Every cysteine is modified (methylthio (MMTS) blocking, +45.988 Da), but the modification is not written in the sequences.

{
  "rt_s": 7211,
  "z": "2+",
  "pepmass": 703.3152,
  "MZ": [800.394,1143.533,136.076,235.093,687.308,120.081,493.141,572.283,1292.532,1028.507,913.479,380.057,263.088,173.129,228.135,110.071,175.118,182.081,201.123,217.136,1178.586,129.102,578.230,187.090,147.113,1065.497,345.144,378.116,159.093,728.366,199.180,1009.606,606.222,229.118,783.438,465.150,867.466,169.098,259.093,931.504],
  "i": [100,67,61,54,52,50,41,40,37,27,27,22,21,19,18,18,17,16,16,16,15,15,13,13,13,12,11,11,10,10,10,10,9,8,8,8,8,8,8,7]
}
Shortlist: {"LCDDILDSYFR": "99%"}
PTMs: only the fixed ones; Error: +7.4 ppm; Intensity explained: 74%; Cleavages seen: 8 of 10; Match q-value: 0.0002; From protein: Metaxin (Mtx3, A0ABK0LPS2); Location: 232-242; Organism: Rattus norvegicus
What each peak is: imm(F) = 120.081 | imm(Y) = 136.076 | y1 = 175.118 | int. DI-CO = 201.123 | int. DI = 229.118 | a2 = 235.093 | b2 = 263.088 | b3 = 378.116 | int. CDD = 380.057 | a4 = 465.150 | b4 = 493.141 | y4 = 572.283 | a5 = 578.230 | b5 = 606.222 | y5 = 687.308 | y6 = 800.394 | y7 = 913.479 | y8 = 1028.507 | y9 = 1143.533 | y10 = 1292.532

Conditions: Sample species: Rattus norvegicus. The study asks how a spontaneous nonsense mutation in the Tuft1 gene, found in the BXH6 recombinant inbred rat strain, affects glucose and lipid metabolism. Liver proteomes of four wild-type and four Tuft1 mutant BXH6 rats were compared by label-free DDA proteomics. Experimental condition: strain: BXH6 recombinant inbred; material: liver; genotype: wild type. Digestion was done with trypsin. Spectra from Orbitrap Exploris 480, fragmentation method HCD.